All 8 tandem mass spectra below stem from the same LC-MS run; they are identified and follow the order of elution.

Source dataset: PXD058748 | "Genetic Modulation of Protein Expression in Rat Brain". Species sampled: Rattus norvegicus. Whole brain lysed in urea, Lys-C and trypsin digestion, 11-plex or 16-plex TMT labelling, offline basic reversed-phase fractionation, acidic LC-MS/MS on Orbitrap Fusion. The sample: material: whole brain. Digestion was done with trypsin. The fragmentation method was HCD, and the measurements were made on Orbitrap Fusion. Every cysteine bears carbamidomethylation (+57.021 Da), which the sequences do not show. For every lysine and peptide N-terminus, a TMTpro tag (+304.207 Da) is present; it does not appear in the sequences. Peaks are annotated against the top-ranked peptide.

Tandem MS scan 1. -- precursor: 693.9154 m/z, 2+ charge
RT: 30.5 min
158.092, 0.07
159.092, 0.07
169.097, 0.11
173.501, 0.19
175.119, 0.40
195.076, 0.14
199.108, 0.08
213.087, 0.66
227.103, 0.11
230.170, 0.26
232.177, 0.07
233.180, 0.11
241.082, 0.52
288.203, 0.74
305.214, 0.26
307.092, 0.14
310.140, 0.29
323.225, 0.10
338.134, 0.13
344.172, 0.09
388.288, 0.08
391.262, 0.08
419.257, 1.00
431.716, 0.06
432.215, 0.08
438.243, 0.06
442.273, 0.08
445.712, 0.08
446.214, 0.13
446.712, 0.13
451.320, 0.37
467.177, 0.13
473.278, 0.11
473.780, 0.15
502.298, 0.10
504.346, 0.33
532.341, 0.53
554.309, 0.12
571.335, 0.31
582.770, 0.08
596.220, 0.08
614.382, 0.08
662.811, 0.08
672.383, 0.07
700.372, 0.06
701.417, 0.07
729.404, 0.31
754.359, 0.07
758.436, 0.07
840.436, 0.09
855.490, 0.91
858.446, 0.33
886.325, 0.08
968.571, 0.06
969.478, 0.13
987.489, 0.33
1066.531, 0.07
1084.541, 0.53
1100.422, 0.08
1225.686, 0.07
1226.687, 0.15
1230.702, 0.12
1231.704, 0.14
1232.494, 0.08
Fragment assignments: 451.32: y1 +K, 614.38: y2 +Y, 701.42: y3 +S, 758.44: y4 +G, 855.49: y5 +P, 968.57: y6 +I, 419.26: b1 +N, 532.34: b2 +I, 391.26: a1, 504.35: a2, 305.21: intact tag
Proposed peptide: NIPGSYK - 99%
Modified residues: only the fixed ones; Calculated monoisotopic mass: 1385.8164 Da; Bond coverage: 6 of 6; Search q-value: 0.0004

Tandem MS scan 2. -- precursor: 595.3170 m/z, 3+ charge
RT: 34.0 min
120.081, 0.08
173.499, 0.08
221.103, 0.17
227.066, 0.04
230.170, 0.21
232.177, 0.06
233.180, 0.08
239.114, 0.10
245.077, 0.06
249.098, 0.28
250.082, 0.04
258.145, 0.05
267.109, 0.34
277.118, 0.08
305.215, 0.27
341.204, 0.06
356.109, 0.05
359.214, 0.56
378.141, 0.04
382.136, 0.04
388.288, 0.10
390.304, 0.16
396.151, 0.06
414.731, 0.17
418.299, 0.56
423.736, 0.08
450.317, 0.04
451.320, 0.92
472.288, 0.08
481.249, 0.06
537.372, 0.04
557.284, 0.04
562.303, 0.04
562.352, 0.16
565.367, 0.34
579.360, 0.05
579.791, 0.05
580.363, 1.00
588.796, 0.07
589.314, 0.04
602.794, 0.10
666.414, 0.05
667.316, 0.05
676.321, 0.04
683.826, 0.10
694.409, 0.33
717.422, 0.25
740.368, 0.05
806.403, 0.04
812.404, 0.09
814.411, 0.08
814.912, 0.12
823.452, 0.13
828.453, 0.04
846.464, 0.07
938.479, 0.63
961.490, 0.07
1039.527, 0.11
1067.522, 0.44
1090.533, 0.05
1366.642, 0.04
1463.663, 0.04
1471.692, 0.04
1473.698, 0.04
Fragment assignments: 451.32: y1 +K, 580.36: y2 +E, 717.42: y3 +H, 359.21: y3++, 846.46: y4 +E, 423.74: y4++, 961.49: y5 +D, 481.25: y5++, 1090.53: y6 +E, 1366.64: y8 +FE, 683.83: y8++, 418.30: b1 +L, 565.37: b2 +F, 694.41: b3 +E, 823.45: b4 +E, 938.48: b5 +D, 1067.52: b6 +E, 602.79: b7++ +H, 667.32: b8++ +E, 562.35: y2-H2O, 828.45: y4-H2O, 414.73: y4-H2O++, 390.30: a1, 537.37: a2, 666.41: a3, 1039.53: a6, 589.31: precursor-H2O+++, 227.07: int. ED-H2O, 239.11: int. EH-CO, 245.08: int. ED, 249.10: int. EH-H2O, 267.11: int. EH, 277.12: int. FE, 378.14: int. EHE-H2O, 382.14: int. DEH, 396.15: int. EHE, 120.08: immonium F, 305.22: intact tag
Proposed peptide: LFEEDEHEK - 99%
Modified residues: only the fixed ones; Calculated monoisotopic mass: 1782.9285 Da; Bond coverage: 8 of 8; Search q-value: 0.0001

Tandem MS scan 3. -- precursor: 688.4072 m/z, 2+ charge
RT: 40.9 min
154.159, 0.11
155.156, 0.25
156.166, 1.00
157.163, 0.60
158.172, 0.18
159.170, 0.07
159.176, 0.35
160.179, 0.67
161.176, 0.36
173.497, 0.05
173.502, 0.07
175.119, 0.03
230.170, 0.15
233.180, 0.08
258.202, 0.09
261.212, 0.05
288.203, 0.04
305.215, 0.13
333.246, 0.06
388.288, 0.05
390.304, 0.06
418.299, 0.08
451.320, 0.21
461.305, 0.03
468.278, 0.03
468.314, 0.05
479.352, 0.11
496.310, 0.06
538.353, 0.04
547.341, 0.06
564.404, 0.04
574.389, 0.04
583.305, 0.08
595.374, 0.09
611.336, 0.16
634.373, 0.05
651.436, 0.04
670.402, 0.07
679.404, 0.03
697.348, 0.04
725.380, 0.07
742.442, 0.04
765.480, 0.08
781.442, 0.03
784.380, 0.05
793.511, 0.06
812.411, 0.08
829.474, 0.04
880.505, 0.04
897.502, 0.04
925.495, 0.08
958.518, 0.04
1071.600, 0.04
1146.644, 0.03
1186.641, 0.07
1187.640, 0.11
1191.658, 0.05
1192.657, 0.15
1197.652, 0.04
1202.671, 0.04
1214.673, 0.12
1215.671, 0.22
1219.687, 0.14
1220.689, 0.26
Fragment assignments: 451.32: y1 +K, 538.35: y2 +S, 595.37: y3 +G, 742.44: y4 +F, 829.47: y5 +S, 958.52: y6 +E, 418.30: b1 +I, 547.34: b2 +E, 634.37: b3 +S, 781.44: b4 +F, 925.50: b6 +GS, 390.30: a1, 897.50: a6, 679.40: precursor-H2O++, 305.22: intact tag
Proposed peptide: IESFGSK - 90%
Modified residues: only the fixed ones; Calculated monoisotopic mass: 1374.8004 Da; Bond coverage: 6 of 6; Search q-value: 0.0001

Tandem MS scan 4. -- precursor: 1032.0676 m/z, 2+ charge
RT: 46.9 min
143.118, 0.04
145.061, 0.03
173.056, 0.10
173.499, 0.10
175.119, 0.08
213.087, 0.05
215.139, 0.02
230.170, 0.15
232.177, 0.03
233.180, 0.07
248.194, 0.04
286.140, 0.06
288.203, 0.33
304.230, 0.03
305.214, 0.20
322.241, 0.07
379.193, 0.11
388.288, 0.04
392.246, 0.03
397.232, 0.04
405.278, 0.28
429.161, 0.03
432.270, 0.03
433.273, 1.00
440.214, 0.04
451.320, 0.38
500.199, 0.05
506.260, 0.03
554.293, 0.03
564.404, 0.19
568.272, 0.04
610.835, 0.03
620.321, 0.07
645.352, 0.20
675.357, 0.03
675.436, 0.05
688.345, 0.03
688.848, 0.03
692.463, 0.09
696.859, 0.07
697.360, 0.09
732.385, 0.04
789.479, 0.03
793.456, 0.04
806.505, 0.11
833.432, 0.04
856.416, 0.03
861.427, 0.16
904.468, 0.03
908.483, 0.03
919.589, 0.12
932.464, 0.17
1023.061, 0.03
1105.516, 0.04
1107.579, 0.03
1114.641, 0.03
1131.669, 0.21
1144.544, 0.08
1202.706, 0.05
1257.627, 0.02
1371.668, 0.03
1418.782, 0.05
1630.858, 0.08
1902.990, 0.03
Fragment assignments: 451.32: y1 +K, 564.40: y2 +L, 692.46: y3 +Q, 806.51: y4 +N, 919.59: y5 +L, 1131.67: y7 +PD, 1202.71: y8 +A, 1418.78: y10 +SE, 1630.86: y12 +PD, 433.27: b1 +Q, 645.35: b3 +PD, 732.39: b4 +S, 861.43: b5 +E, 932.46: b6 +A, 1144.54: b8 +PD, 1257.63: b9 +L, 1371.67: b10 +N, 675.44: y3-NH3, 789.48: y4-NH3, 1114.64: y7-NH3, 405.28: a1, 833.43: a5, 904.47: a6, 1023.06: precursor-H2O++, 213.09: int. PD, 429.16: int. PDSE, 440.21: int. PDLN, 500.20: int. PDSEA, 568.27: int. PDLNQ, 305.21: intact tag
Proposed peptide: QPDSEAPDLNQLK - 99%
Modified residues: only the fixed ones; Calculated monoisotopic mass: 2062.1192 Da; Bond coverage: 10 of 12; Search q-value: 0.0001; From protein: KIAA1671 homolog (Kiaa1671, A0A8I6AS67); Residues: 86-98; Protein's organism: Rattus norvegicus

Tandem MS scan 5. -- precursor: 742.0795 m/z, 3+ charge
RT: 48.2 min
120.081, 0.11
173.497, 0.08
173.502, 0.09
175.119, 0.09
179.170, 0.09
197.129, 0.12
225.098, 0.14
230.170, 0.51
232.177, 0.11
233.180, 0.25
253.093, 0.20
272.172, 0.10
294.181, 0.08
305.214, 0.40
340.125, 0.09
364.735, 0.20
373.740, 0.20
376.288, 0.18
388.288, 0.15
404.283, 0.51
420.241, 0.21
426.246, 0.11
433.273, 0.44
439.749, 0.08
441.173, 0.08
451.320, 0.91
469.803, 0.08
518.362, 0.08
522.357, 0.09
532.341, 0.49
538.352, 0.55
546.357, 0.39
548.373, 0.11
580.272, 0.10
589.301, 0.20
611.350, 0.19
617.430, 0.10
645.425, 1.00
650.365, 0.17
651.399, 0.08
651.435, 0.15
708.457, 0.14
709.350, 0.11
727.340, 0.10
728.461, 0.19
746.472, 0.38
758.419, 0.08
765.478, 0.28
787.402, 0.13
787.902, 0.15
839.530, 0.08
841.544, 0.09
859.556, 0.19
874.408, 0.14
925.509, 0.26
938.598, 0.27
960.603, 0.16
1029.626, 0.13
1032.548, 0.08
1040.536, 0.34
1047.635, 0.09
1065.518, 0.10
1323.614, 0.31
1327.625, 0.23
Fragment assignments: 451.32: y1 +K, 538.35: y2 +S, 651.44: y3 +L, 708.46: y4 +G, 765.48: y5 +G, 925.51: y6 +C, 1040.54: y7 +D, 589.30: y8++ +H, 404.28: b1 +V, 532.34: b2 +Q, 645.43: b3 +I, 746.47: b4 +T, 859.56: b5 +L, 960.60: b6 +T, 1047.64: b7 +S, 650.37: b9++ +HD, 787.40: b12++ +CGG, 728.46: b4-H2O, 841.54: b5-H2O, 1029.63: b7-H2O, 376.29: a1, 617.43: a3, 225.10: int. SH, 253.09: int. HD, 340.13: int. SHD, 441.17: int. TSHD, 305.21: intact tag, 787.90: b12++ 13C
Proposed peptide: VQITLTSHDCGGLSK - 99%
Modified residues: only the fixed ones; Calculated monoisotopic mass: 2223.2178 Da; Bond coverage: 14 of 14; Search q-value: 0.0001

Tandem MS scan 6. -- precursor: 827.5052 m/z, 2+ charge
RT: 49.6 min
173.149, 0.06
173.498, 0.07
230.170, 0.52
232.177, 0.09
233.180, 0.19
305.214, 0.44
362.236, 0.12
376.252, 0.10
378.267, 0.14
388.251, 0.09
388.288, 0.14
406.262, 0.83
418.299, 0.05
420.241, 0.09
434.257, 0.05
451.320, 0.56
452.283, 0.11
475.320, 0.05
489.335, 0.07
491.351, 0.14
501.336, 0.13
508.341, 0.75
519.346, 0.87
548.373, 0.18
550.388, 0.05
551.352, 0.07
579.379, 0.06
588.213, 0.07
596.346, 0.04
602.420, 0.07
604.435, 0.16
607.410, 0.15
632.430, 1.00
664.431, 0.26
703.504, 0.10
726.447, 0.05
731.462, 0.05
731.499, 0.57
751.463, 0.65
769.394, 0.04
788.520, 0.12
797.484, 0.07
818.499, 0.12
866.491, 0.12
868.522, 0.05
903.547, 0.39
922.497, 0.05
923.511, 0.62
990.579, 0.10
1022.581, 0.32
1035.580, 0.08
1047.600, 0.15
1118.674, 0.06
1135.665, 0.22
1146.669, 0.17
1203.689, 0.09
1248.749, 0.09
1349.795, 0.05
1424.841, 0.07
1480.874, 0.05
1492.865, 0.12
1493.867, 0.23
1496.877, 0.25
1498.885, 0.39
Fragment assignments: 451.32: y1 +K, 508.34: y2 +G, 607.41: y3 +V, 664.43: y4 +G, 751.46: y5 +S, 866.49: y6 +D, 923.51: y7 +G, 1022.58: y8 +V, 1135.67: y9 +L, 1248.75: y10 +I, 406.26: b1 +T, 519.35: b2 +I, 632.43: b3 +L, 731.50: b4 +V, 788.52: b5 +G, 903.55: b6 +D, 990.58: b7 +S, 1047.60: b8 +G, 1146.67: b9 +V, 1203.69: b10 +G, 501.34: b2-H2O, 378.27: a1, 491.35: a2, 604.44: a3, 703.50: a4, 1118.67: a9, 818.50: precursor-H2O++, 305.21: intact tag
Proposed peptide: TILVGDSGVGK - 99%
Modified residues: only the fixed ones; Calculated monoisotopic mass: 1652.9958 Da; Bond coverage: 10 of 10; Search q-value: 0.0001; From protein: small monomeric GTPase (Rab37, A0A8I6ALE4); Residues: 25-35; Protein's organism: Rattus norvegicus

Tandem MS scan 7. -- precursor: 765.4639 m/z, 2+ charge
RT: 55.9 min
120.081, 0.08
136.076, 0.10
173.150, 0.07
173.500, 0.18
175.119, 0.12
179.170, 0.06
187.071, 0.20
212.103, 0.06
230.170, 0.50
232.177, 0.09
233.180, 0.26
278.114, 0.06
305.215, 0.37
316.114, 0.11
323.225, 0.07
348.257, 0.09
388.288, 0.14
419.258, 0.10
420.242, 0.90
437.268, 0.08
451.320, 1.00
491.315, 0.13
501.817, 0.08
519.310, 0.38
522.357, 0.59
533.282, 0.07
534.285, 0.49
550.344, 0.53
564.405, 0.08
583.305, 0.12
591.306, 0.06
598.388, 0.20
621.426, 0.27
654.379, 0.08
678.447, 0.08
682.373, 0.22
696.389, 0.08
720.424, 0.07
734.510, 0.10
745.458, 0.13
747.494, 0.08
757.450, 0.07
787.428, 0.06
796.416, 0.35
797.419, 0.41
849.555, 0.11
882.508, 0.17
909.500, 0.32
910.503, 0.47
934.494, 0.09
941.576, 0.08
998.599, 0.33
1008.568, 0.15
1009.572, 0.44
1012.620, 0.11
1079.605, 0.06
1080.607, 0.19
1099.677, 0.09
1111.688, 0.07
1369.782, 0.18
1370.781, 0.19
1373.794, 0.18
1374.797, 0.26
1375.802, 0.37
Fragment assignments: 451.32: y1 +K, 522.36: y2 +A, 621.43: y3 +V, 734.51: y4 +L, 420.24: b1 +D, 519.31: b2 +V, 682.37: b3 +Y, 796.42: b4 +N, 909.50: b5 +L, 1008.57: b6 +V, 1079.61: b7 +A, 491.32: a2, 654.38: a3, 136.08: immonium Y, 305.22: intact tag
Proposed peptide: DVYNLVAK - 99%
Modified residues: only the fixed ones; Calculated monoisotopic mass: 1528.9110 Da; Bond coverage: 7 of 7; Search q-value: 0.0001

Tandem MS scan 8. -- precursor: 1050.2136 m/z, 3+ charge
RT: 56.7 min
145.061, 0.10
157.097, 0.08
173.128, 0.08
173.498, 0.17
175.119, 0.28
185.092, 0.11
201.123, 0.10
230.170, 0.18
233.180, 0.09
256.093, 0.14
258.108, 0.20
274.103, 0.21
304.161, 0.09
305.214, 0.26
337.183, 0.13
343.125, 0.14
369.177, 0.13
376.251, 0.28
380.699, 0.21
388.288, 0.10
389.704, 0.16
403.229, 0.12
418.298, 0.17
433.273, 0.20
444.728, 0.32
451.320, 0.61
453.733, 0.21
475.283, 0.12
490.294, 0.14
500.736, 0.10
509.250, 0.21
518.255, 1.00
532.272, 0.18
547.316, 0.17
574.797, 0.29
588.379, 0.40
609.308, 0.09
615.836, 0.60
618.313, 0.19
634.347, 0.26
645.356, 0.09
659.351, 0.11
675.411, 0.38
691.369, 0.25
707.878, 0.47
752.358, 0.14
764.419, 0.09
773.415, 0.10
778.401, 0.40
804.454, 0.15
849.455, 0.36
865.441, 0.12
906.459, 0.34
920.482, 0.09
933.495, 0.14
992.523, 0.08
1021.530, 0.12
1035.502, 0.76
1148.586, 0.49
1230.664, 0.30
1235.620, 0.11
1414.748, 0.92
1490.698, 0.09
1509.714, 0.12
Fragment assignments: 451.32: y1 +K, 588.38: y2 +H, 675.41: y3 +S, 804.45: y4 +E, 933.50: y5 +E, 1230.66: y8 +PSI, 615.84: y8++, 659.35: y9++ +S, 1414.75: y10 +P, 707.88: y10++, 764.42: y11++ +I, 376.25: b1 +A, 433.27: b2 +G, 490.29: b3 +G, 547.32: b4 +G, 634.35: b5 +S, 691.37: b6 +G, 778.40: b7 +S, 906.46: b8 +Q, 1035.50: b9 +E, 1148.59: b10 +L, 1235.62: b11 +S, 920.48: y14-NH3++, 1490.70: b14-H2O, 145.06: int. GS, 157.10: int. PS-CO, 173.13: int. LS-CO, 185.09: int. PS, 201.12: int. LS, 256.09: int. SGE-H2O, 258.11: int. QE, 274.10: int. SGE, 369.18: int. PSPS, 305.21: intact tag
Proposed peptide: AGGGSGSQELSGESLIPSPSIEESHK - 99%
Modified residues: only the fixed ones; Calculated monoisotopic mass: 3147.6181 Da; Bond coverage: 20 of 25; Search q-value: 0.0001; From protein: C-Jun-amino-terminal kinase-interacting protein 2 (Mapk8ip2, G3V9M2); Residues: 111-136; Protein's organism: Rattus norvegicus